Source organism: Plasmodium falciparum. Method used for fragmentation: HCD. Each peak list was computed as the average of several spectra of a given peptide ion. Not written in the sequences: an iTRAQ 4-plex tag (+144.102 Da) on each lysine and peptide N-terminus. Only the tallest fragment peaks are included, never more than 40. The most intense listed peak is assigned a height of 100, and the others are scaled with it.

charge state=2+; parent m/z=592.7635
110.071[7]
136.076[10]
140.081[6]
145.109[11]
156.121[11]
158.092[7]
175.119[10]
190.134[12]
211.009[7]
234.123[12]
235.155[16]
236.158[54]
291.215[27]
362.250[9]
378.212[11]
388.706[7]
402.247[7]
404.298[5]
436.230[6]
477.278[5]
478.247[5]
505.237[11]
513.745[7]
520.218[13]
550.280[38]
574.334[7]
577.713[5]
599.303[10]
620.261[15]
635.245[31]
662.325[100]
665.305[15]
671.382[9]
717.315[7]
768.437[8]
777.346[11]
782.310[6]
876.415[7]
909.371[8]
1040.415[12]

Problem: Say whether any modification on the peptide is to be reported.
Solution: No, nothing to report.

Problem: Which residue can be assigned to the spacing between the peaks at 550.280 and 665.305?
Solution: Gap of 115.025 observed, consistent with residue mass 115.027 for aspartate (D).

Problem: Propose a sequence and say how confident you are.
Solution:
1) MEDDFMPR, probability 0.99

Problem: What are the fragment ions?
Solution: y_1 +R 175.119, y_4 +FMP 550.280, y_5 +D 665.305, y_7 +ED 909.371, b_3 +MED 520.218, b_4 +D 635.245, b_5 +F 782.310, y_1-NH3 158.092, tag ion 145.109

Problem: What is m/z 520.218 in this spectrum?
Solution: m/z 520.218 is due to b_3, that is, the first 3 residues (MED), charge 1+.